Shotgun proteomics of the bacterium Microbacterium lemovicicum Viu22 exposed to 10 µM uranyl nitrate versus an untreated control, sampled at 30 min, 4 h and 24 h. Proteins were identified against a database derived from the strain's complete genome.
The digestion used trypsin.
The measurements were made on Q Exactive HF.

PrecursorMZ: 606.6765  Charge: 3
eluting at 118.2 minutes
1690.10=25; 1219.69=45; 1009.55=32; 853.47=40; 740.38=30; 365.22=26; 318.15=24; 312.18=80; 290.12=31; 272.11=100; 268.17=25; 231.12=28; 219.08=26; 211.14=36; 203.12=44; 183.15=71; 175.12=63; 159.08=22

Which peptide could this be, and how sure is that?
ASMVLPPLGVLWLEHR (confidence 99%)

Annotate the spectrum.
b2	159.08
y1	175.12
LP-CO internal	183.15
MV-CO internal	203.12
LP internal	211.14
SM internal	219.08
MV internal	231.12
b3-H2O	272.11
b3	290.12
y2	312.18
PPLG internal	365.22
y5	740.38
y6	853.47
y8	1009.55
y10	1219.69